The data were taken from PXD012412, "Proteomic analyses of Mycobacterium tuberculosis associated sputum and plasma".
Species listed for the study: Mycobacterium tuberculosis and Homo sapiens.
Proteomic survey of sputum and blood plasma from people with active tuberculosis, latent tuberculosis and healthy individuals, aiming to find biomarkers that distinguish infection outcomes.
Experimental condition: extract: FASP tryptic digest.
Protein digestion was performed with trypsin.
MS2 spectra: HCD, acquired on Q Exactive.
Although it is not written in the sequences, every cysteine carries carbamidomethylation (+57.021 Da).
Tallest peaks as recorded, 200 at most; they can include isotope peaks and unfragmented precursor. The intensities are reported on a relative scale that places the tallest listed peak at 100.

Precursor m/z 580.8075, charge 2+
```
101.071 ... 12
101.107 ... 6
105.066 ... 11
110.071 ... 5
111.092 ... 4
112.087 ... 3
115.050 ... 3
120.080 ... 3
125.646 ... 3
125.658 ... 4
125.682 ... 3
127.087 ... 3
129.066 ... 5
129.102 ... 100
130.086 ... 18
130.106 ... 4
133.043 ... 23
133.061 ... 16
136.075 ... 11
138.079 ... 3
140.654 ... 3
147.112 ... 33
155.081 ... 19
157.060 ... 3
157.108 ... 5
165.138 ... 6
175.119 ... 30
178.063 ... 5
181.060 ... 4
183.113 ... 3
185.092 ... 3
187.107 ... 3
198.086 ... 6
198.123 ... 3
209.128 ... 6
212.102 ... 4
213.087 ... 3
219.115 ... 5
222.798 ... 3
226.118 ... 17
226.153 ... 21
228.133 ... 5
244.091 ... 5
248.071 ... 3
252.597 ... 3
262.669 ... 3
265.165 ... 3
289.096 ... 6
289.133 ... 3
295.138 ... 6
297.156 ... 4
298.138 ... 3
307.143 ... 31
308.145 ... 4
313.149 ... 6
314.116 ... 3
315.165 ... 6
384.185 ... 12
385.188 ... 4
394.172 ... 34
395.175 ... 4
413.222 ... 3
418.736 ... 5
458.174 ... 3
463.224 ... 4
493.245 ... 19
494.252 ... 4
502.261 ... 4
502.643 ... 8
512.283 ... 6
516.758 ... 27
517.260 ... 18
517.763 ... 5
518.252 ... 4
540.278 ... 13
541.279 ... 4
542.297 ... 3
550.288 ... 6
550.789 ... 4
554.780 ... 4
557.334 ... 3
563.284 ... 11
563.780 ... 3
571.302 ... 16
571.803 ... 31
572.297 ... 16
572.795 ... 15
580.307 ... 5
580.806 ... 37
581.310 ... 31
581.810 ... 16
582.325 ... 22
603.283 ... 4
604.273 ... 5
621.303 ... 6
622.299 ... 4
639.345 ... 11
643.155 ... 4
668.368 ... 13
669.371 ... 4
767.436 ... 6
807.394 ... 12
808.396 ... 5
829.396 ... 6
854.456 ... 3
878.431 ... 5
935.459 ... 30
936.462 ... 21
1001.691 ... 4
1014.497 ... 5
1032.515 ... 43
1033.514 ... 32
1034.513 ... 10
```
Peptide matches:
1) QPGASVKVSCK, 0.95
Modifications: only the fixed ones | Molecular formula: C48H85N15O16S | Error: -1.3 ppm | Explained intensity: 46% | From protein: Probable non-functional immunoglobulin heavy variable 7-81 (IGHV7-81, A0A0B4J1V7) | Taxon: Homo sapiens | Neutral mass: 1159.600 Da | Stretches of unproven order: Q1-P2, G3-V6
Labelled peaks: a_1 = 101.071 | immonium K = 101.107 | y_1-18 = 129.102 | y_1-17 = 130.086 | y_1-18 13C = 130.106 | immonium C(cam) = 133.043 | y_1 = 147.112 | a_2 = 198.123 | b_2 = 226.118 | y_2-18 = 289.133 | y_2 = 307.143 | y_2 13C = 308.145 | internal-PGAS = 313.149 | internal-GASV = 315.165 | y_3 = 394.172 | y_3 13C = 395.175 | b_9-18(2+) = 418.736 | y_4 = 493.245 | y_4 13C = 494.252 | a_6 = 512.283 | b_6 = 540.278 | b_6 13C = 541.279 | precursor-18(2+) = 571.803 | precursor-17(2+) = 572.297 | precursor-17(2+) 13C = 572.795 | precursor(2+) = 580.806 | precursor(2+) 13C = 581.310 | precursor(2+) 13C2 = 581.810 | b_7 = 668.368 | b_7 13C = 669.371 | b_8 = 767.436 | b_9 = 854.456 | b_10 = 1014.497